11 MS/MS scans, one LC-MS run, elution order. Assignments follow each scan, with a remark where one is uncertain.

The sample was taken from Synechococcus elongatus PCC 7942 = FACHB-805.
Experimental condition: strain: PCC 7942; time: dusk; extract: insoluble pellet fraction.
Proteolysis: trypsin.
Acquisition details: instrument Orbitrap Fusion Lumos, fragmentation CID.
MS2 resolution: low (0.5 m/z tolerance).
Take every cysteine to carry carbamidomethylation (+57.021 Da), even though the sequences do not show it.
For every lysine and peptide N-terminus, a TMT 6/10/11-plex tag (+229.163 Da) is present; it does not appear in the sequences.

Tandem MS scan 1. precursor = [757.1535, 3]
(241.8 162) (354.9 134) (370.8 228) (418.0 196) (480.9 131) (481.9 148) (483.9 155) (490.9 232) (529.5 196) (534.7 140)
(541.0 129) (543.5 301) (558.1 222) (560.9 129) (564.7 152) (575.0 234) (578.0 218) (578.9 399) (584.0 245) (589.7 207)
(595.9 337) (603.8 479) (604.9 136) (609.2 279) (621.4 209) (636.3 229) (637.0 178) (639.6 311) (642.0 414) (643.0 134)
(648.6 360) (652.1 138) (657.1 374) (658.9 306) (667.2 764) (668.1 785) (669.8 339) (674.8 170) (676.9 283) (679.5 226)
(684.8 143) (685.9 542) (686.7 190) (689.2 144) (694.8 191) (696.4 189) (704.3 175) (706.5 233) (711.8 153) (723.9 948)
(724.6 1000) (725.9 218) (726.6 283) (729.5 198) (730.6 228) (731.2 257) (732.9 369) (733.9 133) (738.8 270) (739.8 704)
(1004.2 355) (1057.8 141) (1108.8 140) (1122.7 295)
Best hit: unknown

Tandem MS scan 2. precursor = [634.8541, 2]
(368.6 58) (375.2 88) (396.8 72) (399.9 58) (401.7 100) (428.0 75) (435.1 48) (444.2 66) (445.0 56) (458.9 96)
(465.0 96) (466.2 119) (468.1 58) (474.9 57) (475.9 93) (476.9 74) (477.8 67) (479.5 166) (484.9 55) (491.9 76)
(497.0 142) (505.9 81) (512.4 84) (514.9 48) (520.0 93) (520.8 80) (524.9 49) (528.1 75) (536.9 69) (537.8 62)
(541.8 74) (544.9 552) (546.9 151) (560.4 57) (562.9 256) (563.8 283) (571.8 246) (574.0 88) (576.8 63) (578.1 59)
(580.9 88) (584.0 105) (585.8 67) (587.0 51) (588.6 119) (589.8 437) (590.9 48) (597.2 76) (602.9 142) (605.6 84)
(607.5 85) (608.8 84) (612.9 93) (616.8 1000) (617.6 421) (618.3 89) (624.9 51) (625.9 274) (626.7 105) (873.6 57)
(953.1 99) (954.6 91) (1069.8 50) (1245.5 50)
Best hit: no reliable match

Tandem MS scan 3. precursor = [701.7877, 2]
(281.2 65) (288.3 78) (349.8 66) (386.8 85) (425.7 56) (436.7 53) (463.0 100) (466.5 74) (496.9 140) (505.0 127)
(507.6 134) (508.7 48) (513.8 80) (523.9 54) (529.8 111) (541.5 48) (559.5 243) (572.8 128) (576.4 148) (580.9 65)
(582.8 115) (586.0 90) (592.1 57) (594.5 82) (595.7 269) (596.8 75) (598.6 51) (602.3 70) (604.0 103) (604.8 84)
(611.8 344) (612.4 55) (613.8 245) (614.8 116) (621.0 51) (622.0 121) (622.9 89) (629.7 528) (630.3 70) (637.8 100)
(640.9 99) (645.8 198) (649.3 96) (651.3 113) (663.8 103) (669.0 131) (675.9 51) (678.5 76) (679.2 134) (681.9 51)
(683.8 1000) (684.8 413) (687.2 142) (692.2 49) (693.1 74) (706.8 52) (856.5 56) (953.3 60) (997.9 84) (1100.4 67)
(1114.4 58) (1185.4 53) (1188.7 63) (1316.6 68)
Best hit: no confident match

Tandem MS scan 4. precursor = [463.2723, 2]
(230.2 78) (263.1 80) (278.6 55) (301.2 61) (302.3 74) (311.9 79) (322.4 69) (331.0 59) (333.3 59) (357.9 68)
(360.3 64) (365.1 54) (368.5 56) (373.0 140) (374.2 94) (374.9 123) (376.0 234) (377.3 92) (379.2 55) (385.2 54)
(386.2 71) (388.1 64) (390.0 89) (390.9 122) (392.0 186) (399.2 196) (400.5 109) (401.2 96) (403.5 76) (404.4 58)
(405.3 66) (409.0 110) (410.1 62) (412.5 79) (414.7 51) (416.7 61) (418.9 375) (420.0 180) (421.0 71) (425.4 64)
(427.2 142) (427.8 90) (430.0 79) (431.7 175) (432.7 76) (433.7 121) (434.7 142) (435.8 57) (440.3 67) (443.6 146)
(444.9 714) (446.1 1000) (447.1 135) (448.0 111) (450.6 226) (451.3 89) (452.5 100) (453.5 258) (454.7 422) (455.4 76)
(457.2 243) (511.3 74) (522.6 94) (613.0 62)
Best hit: not identified

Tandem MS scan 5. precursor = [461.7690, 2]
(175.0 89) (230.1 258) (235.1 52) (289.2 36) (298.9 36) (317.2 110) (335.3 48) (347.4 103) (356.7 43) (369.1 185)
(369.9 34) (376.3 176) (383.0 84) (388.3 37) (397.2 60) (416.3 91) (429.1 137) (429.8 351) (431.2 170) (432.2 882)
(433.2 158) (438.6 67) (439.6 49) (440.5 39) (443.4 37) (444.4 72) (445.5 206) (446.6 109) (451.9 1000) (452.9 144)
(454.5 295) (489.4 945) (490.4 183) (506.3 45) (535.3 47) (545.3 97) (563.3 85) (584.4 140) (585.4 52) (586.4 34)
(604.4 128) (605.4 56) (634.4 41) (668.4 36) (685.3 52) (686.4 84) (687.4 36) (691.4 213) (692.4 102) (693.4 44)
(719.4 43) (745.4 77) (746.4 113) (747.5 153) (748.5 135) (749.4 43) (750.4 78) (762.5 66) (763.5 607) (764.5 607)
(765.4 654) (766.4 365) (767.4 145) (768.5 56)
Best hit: LFGGSGR
Estimated probability: 65%
Peaks accounted for: y1 at 175.0, y4 at 376.3, y5-NH3 at 416.3, b2 at 490.4, y6-NH3 at 563.3, b4 at 604.4, b4 iso1 at 605.4, b5 at 691.4, b5 iso1 at 692.4

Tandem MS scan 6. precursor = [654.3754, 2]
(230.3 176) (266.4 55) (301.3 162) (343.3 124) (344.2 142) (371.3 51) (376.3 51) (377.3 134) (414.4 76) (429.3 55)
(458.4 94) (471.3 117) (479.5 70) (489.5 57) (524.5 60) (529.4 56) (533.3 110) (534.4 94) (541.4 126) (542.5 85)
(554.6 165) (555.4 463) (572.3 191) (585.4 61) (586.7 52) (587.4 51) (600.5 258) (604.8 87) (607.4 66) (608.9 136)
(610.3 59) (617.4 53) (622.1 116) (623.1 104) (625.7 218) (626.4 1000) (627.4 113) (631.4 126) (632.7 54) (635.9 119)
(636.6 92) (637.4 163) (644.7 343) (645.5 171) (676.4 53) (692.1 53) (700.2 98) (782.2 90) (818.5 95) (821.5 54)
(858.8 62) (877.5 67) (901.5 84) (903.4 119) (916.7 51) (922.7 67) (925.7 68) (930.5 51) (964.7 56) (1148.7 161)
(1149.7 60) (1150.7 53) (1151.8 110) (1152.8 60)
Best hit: no confident match

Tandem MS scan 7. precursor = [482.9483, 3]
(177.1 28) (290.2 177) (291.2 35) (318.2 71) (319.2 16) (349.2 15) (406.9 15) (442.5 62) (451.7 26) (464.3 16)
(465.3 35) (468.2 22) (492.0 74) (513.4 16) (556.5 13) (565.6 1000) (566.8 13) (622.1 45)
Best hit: FIMNGAAHK
Estimated probability: 35%
Peaks accounted for: -

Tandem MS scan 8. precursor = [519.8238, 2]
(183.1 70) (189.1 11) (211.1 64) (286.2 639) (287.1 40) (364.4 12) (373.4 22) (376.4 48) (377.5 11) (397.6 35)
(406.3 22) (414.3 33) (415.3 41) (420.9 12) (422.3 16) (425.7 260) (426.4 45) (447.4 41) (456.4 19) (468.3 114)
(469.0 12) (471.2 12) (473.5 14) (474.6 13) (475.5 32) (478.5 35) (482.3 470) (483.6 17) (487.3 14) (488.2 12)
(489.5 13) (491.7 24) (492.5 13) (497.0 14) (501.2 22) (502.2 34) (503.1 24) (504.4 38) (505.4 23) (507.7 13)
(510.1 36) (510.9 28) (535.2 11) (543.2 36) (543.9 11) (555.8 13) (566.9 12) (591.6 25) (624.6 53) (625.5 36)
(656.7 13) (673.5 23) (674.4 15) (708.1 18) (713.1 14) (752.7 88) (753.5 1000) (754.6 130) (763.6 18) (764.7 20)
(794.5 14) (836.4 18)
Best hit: LAPIEPLG
Estimated probability: 75%
Peaks accounted for: y3 at 286.2, b2 at 414.3, y4 at 415.3, b4 at 624.6, b5 at 753.5, b5 iso1 at 754.6

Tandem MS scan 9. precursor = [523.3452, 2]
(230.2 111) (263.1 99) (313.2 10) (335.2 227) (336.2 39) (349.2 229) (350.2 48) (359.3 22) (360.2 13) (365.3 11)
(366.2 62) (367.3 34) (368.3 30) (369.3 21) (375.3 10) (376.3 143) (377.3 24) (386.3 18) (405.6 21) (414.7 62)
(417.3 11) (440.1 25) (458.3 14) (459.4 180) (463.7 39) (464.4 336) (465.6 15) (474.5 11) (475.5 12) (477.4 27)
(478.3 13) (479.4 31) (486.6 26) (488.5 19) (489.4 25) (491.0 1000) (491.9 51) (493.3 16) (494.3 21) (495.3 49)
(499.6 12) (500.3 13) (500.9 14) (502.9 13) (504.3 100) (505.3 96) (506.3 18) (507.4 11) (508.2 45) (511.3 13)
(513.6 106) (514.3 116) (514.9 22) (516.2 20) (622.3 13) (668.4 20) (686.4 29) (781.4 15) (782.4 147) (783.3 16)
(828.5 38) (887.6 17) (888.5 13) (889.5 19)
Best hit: unidentified

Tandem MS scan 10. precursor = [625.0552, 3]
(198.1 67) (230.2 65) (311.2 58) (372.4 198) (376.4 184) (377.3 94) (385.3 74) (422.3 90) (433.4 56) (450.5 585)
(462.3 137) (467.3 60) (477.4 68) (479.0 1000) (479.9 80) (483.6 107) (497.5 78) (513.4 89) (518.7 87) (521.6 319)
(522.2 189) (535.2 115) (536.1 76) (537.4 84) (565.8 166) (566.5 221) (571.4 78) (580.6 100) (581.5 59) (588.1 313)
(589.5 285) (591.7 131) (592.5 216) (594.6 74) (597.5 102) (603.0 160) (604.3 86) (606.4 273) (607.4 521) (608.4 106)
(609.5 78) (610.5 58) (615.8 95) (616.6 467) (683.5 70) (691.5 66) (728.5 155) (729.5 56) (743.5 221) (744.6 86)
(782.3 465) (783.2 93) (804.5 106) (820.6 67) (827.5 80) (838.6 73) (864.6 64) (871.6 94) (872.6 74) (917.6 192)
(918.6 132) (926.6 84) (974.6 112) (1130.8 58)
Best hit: SGFVALIGRPNVGK
Estimated probability: 60%
Peaks accounted for: y5++ at 372.4, y1 at 376.4, y2 at 433.4, b7-H2O++ or y6++ at 450.5, y7++ at 479.0, y8++ at 535.2, b9++ at 565.8, b5 at 691.5, y5 at 743.5, y5 iso1 at 744.6, b6 at 804.5, b7 at 917.6, b7 iso1 at 918.6, b8 at 974.6, b9 at 1130.8

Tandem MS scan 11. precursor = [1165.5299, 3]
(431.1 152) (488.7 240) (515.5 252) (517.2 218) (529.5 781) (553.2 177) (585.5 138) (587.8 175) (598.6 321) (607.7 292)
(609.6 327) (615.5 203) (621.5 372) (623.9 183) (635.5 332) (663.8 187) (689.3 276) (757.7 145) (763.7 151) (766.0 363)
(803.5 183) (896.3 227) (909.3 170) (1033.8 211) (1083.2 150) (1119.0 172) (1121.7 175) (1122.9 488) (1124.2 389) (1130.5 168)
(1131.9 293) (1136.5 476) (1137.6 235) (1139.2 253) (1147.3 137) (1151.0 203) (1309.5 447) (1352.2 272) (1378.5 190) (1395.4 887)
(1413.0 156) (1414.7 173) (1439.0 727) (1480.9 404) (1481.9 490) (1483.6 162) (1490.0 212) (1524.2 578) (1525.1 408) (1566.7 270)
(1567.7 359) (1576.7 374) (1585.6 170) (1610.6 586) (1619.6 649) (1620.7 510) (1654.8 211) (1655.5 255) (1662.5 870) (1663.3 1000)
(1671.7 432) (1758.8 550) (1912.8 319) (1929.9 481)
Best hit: none found